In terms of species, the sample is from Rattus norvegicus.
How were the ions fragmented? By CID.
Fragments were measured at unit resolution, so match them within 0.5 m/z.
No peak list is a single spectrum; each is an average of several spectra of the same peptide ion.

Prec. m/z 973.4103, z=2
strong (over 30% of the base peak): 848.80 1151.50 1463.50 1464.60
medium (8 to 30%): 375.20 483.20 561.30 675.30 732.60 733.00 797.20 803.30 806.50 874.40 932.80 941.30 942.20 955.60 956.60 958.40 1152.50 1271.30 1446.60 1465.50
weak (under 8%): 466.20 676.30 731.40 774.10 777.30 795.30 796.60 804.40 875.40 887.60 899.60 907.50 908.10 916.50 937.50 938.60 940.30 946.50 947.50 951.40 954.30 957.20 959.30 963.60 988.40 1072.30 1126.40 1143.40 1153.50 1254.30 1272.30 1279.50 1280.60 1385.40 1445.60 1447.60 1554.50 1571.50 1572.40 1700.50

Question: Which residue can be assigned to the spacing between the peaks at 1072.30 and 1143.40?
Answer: The spacing of 71.10 matches alanine (A), whose residue mass is 71.04.

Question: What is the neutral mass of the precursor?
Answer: The value is 1944.806 Da, the product of (m/z − 1.00728) and 2.

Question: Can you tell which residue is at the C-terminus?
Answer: R, that is, arginine.

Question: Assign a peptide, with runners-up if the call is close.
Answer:
- DGYM[Oxidation]PSQYNAQNWEAR, probability 0.99

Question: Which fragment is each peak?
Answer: 375.20 y3, 483.20 b4, 561.30 y4, 675.30 y5, 676.30 y5 13C, 732.60 y12 2+, 777.30 b7-H2O, 795.30 b7, 803.30 y6, 804.40 y6 13C, 874.40 y7, 875.40 y7 13C, 887.60 y14 2+, 940.30 b8-H2O, 941.30 b8-NH3, 958.40 b8, 959.30 b8 13C, 988.40 y8, 1072.30 b9, 1126.40 b10-NH3, 1143.40 b10, 1151.50 y9, 1152.50 y9 13C, 1279.50 y10, 1280.60 y10 13C, 1385.40 b12, 1445.60 y12-H2O, 1446.60 y12-NH3, 1447.60 y12-NH3 13C, 1463.50 y12, 1464.60 y12 13C, 1554.50 b13-NH3, 1571.50 b13, 1572.40 b13 13C, 1700.50 b14